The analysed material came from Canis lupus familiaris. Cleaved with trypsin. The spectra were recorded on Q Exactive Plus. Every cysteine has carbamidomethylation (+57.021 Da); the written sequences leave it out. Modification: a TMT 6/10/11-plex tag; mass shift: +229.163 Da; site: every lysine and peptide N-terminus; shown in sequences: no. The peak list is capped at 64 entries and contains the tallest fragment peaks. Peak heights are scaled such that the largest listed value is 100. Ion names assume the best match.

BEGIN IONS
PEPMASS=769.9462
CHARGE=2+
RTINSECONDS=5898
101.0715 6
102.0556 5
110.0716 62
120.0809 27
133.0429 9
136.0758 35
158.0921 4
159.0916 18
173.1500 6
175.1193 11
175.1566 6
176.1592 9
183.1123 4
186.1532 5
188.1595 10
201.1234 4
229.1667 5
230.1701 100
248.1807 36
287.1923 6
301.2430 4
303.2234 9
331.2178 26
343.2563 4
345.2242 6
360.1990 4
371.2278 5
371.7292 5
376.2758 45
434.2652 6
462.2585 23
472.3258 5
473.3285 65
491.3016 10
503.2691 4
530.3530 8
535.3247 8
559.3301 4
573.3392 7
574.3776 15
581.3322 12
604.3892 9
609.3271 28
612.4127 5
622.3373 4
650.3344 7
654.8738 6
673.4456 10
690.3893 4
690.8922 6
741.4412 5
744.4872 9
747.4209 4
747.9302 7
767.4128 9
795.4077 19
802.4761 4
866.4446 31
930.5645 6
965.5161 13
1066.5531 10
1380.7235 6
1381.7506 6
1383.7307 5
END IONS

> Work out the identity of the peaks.
| m/z | ion |
|---|---|
| 376.28 | y1 +K |
| 473.33 | y2 +P |
| 574.38 | y3 +T |
| 673.45 | y4 +V |
| 744.49 | y5 +A |
| 930.56 | y6 +W |
| 331.22 | b1 +T |
| 462.26 | b2 +M |
| 609.33 | b3 +F |
| 795.41 | b4 +W |
| 866.44 | b5 +A |
| 965.52 | b6 +V |
| 1066.55 | b7 +T |
| 303.22 | a1 |
| 434.27 | a2 |
| 581.33 | a3 |
| 767.41 | a4 |
| 183.11 | VT-18 internal |
| 201.12 | VT internal |
| 120.08 | immonium F |
| 159.09 | immonium W |
| 230.17 | tag ion |

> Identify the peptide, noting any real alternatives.
TMFWAVTPK (0.99)

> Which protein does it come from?
Pregnancy zone protein-like (LOC611458, A0A8P0NTM6), residues 858 to 866; number of other genes with the same peptide: 9.